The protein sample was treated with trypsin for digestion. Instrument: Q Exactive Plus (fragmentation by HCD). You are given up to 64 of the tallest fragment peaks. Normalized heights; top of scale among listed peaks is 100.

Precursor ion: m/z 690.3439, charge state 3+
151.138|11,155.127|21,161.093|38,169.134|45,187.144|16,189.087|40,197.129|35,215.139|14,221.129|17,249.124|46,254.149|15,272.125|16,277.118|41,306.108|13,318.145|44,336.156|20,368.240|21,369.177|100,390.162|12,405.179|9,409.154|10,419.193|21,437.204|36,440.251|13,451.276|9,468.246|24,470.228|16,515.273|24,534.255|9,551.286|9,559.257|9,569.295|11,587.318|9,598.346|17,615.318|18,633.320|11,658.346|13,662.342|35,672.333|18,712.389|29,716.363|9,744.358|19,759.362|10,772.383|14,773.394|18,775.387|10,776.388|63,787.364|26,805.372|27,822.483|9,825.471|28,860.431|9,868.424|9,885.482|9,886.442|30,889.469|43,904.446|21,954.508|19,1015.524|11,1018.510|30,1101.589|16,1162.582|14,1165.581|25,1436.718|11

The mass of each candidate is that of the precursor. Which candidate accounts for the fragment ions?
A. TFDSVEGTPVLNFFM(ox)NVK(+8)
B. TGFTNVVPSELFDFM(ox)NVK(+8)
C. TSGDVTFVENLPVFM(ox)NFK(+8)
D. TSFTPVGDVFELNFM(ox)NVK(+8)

D

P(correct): 99%
Ions assigned: 155.127 -> y1; 161.093 -> a2; 169.134 -> PV-CO internal; 189.087 -> b2; 197.129 -> PV internal; 221.129 -> FT-CO internal; 249.124 -> FT internal; 254.149 -> PVG internal; 272.125 -> VGD internal; 277.118 -> FE internal; 318.145 -> b3-H2O; 336.156 -> b3; 368.240 -> y3; 369.177 -> PVGD internal; 409.154 -> NFM(ox) internal; 419.193 -> b4-H2O; 437.204 -> b4; 451.276 -> y4-CH4SO; 468.246 -> PVGDV internal; 515.273 -> y4; 534.255 -> b5; 598.346 -> y5-CH4SO; 615.318 -> b6-H2O; 633.320 -> b6; 662.342 -> y5; 672.333 -> b7-H2O; 712.389 -> y6-CH4SO; 759.362 -> y6-NH3; 776.388 -> y6; 787.364 -> b8-H2O; 805.372 -> b8; 825.471 -> y7-CH4SO; 886.442 -> b9-H2O; 889.469 -> y7; 904.446 -> b9; 954.508 -> y8-CH4SO; 1018.510 -> y8; 1101.589 -> y9-CH4SO; 1165.581 -> y9